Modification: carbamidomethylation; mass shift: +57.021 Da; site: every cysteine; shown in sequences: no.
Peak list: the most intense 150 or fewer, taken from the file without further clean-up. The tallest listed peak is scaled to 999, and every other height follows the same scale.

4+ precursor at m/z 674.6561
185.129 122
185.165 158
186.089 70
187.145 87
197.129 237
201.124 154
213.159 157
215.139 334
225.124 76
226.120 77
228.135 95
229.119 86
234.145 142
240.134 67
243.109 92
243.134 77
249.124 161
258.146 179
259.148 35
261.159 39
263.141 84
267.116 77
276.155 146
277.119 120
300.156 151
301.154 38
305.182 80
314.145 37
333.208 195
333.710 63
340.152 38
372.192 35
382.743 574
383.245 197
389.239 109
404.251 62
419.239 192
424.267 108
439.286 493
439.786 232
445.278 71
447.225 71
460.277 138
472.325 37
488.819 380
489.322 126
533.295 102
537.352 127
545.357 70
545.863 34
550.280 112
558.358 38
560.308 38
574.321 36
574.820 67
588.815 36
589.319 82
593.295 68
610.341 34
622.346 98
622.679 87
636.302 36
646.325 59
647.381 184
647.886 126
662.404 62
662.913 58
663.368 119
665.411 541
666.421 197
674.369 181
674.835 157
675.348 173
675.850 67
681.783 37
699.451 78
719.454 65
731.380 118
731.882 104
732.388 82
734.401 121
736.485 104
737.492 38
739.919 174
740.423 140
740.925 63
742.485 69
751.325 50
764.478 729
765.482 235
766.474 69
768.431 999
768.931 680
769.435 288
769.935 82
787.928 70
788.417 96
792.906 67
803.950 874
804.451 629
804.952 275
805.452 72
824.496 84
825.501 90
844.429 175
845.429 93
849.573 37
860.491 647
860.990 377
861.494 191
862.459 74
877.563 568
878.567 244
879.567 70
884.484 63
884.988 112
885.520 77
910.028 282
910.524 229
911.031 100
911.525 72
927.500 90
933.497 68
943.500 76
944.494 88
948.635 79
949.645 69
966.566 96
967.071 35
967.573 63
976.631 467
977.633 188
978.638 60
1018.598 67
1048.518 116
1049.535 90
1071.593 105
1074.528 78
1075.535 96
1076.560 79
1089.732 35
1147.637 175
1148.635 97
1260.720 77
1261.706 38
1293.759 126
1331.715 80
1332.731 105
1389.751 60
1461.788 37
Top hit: RLPGLQVLVLAGGQPIRPQLEALEK
Confidence: firm, 99%
Modifications: none
Chemical formula: C122H211N35O33
Calculated monoisotopic mass: 2694.5909 Da
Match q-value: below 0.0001
From protein: ATP-independent RNA helicase DbpA (dbpA, Q1CXY8)
Protein positions: 95-119
Taxon: Myxococcus xanthus
Precursor neutral mass: 2694.595 Da
Peak assignments: 185.129 [internal LA] | 185.165 [internal VL-CO] | 186.089 [internal GQ] | 213.159 [internal VL] | 215.139 [internal LE-CO] | 225.124 [internal LE-H2O] | 226.120 [internal QP] | 228.135 [internal QV] | 243.109 [internal GGQ] | 243.134 [internal LE] | 258.146 [y2-H2O] | 259.148 [y2-H2O isotope] | 276.155 [y2] | 314.145 [internal AGGQ] | 333.208 [b6++] | 333.710 [b6++ isotope] | 382.743 [b7++] | 383.245 [b7++ isotope] | 389.239 [y3] | 424.267 [b4] | 439.286 [b8++] | 439.786 [b8++ isotope] | 460.277 [y4] | 488.819 [b9++] | 489.322 [b9++ isotope] | 537.352 [b5] | 545.357 [b10++] | 545.863 [b10++ isotope] | 589.319 [y5] | 647.381 [y11++] | 647.886 [y11++ isotope] | 665.411 [b6] | 736.485 [a7] | 737.492 [a7 isotope] | 739.919 [y13++] | 740.423 [y13++ isotope] | 740.925 [y13++ 2nd isotope] | 764.478 [b7] | 765.482 [b7 isotope] | 768.431 [y14++] | 768.931 [y14++ isotope] | 769.435 [y14++ 2nd isotope] | 769.935 [y14++ 3rd isotope] | 803.950 [y15++] | 804.451 [y15++ isotope] | 804.952 [y15++ 2nd isotope] | 805.452 [y15++ 3rd isotope] | 849.573 [a8] | 860.491 [y16++] | 860.990 [y16++ isotope] | 861.494 [y16++ 2nd isotope] | 877.563 [b8] | 878.567 [b8 isotope] | 879.567 [b8 2nd isotope] | 910.028 [y17++] | 910.524 [y17++ isotope] | 911.031 [y17++ 2nd isotope] | 948.635 [a9] | 949.645 [a9 isotope] | 966.566 [y18++] | 967.071 [y18++ isotope] | 967.573 [y18++ 2nd isotope] | 976.631 [b9] | 977.633 [b9 isotope] | 978.638 [b9 2nd isotope] | 1293.759 [y11]

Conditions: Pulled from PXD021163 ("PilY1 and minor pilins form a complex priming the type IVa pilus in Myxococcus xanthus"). Sample source (organism): Myxococcus xanthus DK 1622. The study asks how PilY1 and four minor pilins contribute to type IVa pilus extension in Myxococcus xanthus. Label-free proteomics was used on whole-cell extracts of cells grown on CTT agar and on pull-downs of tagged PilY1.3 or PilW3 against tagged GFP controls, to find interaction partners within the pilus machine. Recorded for this sample: strain: DK1622 derivative. Cleavage enzyme: trypsin. Instrument for these spectra: Q Exactive.